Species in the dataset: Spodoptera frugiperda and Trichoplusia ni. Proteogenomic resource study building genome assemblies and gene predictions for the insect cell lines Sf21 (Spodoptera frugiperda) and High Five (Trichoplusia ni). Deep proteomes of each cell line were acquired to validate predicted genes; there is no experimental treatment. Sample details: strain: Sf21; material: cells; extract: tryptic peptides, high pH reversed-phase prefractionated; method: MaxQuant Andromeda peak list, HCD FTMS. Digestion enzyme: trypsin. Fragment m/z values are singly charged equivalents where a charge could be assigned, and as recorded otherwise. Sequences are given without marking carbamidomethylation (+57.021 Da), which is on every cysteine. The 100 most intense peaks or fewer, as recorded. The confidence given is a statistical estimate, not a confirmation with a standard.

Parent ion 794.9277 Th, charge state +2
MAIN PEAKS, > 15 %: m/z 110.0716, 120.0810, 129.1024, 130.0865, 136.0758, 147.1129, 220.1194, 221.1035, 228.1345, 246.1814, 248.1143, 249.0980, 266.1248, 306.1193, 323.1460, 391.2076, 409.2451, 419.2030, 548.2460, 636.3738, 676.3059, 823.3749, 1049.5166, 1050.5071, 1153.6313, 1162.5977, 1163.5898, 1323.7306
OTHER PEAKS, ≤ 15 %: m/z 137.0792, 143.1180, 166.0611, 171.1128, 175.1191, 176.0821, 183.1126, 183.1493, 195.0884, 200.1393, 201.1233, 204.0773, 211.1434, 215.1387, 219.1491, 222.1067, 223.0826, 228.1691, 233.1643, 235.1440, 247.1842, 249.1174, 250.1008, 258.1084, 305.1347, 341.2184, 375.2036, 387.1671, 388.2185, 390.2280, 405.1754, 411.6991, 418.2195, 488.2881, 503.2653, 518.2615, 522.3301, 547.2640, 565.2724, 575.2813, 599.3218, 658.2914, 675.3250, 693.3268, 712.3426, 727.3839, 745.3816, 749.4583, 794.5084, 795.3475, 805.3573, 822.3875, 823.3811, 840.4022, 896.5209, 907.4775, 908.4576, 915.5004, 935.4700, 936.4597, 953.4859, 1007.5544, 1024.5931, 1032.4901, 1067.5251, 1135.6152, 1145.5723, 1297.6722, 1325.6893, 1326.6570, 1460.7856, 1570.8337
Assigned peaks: 147.1129 is y1 +K, 246.1814 is y2 +V, 409.2451 is y3 +Y, 522.3301 is y4 +L, 636.3738 is y5 +N, 749.4583 is y6 +I, 896.5209 is y7 +F, 1024.5931 is y8 +Q, 1153.6313 is y9 +E, 1323.7306 is y11 +GI, 1460.7856 is y12 +H, 266.1248 is b2 +QH, 323.1460 is b3 +G, 565.2724 is b5 +IE, 693.3268 is b6 +Q, 840.4022 is b7 +F, 953.4859 is b8 +I, 1067.5251 is b9 +N, 129.1024 is y1-H2O, 130.0865 is y1-NH3, 228.1691 is y2-H2O, 1007.5544 is y8-NH3, 1135.6152 is y9-H2O, 248.1143 is b2-H2O, 249.0980 is b2-NH3, 305.1347 is b3-H2O, 306.1193 is b3-NH3, 418.2195 is b4-H2O, 419.2030 is b4-NH3, 547.2640 is b5-H2O, 548.2460 is b5-NH3, 675.3250 is b6-H2O, 676.3059 is b6-NH3, 822.3875 is b7-H2O, 823.3749 is b7-NH3, 411.6991 is b7-H2O^2, 935.4700 is b8-H2O, 936.4597 is b8-NH3, 1049.5166 is b9-H2O, 1050.5071 is b9-NH3, 1162.5977 is b10-H2O, 1326.6570 is b11-NH3, 143.1180 is internal GI-CO, 171.1128 is internal GI, 195.0884 is internal HG, 200.1393 is internal IN-CO, 228.1345 is internal IN, 258.1084 is internal EQ, 341.2184 is internal INL, 375.2036 is internal FIN, 387.1671 is internal EQF-H2O, 405.1754 is internal EQF, 488.2881 is internal FINL, 503.2653 is internal QFIN, 518.2615 is internal IEQF, 110.0716 is immonium H, 120.0810 is immonium F, 136.0758 is immonium Y, 137.0792 is immonium Y isotope, 247.1842 is y2 isotope, 249.1174 is b2-H2O isotope, 250.1008 is b2-NH3 isotope
Best hit: QHGIEQFINLYVK [very high]
Modifications: none | Theoretical neutral mass: 1587.8409 Da | Precursor mass error: -0.1 ppm | Intensity explained: 75% | Backbone bonds with an ion: 12 of 12